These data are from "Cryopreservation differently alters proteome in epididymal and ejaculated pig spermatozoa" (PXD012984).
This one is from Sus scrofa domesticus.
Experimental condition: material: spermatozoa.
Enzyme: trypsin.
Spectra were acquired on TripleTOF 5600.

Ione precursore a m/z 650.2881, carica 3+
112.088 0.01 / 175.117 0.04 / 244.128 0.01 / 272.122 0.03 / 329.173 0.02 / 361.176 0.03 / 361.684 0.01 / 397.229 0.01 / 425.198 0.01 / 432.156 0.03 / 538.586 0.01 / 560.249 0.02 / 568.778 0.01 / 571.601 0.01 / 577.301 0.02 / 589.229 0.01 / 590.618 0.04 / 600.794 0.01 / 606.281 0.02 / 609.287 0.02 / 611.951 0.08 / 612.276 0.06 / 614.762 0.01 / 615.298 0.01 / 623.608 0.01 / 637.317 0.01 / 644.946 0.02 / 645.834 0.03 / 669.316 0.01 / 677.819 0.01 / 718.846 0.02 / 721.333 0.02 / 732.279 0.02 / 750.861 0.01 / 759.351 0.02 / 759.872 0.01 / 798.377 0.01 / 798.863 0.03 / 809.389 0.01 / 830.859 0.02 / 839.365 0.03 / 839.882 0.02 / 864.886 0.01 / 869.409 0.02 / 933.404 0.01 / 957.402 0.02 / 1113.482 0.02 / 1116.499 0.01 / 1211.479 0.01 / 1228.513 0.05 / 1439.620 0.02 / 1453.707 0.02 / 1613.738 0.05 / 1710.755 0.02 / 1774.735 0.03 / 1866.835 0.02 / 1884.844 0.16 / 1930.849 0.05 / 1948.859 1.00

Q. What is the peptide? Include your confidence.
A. DGVC[Carbamidomethyl]YHQRPDENM[Oxidation]RR [almost certain]

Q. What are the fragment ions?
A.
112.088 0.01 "immonium R-NH3" / 175.117 0.04 "y(1)+" / 244.128 0.01 "a(3)+" / 272.122 0.03 "b(3)+" / 329.173 0.02 "y(5)-CH4SO++" / 361.176 0.03 "y(5)++" / 361.684 0.01 "n/a" / 397.229 0.01 "n/a" / 425.198 0.01 "n/a" / 432.156 0.03 "b(4)+" / 538.586 0.01 "n/a" / 560.249 0.02 "n/a" / 568.778 0.01 "n/a" / 571.601 0.01 "n/a" / 577.301 0.02 "n/a" / 589.229 0.01 "n/a" / 590.618 0.04 "n/a" / 600.794 0.01 "n/a" / 606.281 0.02 "n/a" / 609.287 0.02 "y(9)++" / 611.951 0.08 "n/a" / 612.276 0.06 "n/a" / 614.762 0.01 "b(10)++" / 615.298 0.01 "n/a" / 623.608 0.01 "n/a" / 637.317 0.01 "n/a" / 644.946 0.02 "n/a" / 645.834 0.03 "n/a" / 669.316 0.01 "y(10)-NH3++" / 677.819 0.01 "y(10)++" / 718.846 0.02 "n/a" / 721.333 0.02 "y(5)+" / 732.279 0.02 "b(6)+" / 750.861 0.01 "n/a" / 759.351 0.02 "y(11)++" / 759.872 0.01 "n/a" / 798.377 0.01 "n/a" / 798.863 0.03 "n/a" / 809.389 0.01 "n/a" / 830.859 0.02 "y(12)-NH3++" / 839.365 0.03 "y(12)++" / 839.882 0.02 "n/a" / 864.886 0.01 "n/a" / 869.409 0.02 "n/a" / 933.404 0.01 "y(7)+" / 957.402 0.02 "n/a" / 1113.482 0.02 "b(9)+" / 1116.499 0.01 "n/a" / 1211.479 0.01 "b(10)-NH3+" / 1228.513 0.05 "b(10)+" / 1439.620 0.02 "n/a" / 1453.707 0.02 "n/a" / 1613.738 0.05 "n/a" / 1710.755 0.02 "n/a" / 1774.735 0.03 "b(14)+" / 1866.835 0.02 "n/a" / 1884.844 0.16 "n/a" / 1930.849 0.05 "n/a" / 1948.859 1.00 "n/a"

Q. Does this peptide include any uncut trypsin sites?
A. 1, namely after R14.

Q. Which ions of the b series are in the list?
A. b3, b4, b6, b9, b10 and b14.

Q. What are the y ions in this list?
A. y1, y5, y7, y9, y10, y11 and y12.

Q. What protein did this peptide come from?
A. Transmembrane protein 190 (TMEM190, A0A8D1UJD2), residues 64 to 78; it is shared, with other genes numbering 1.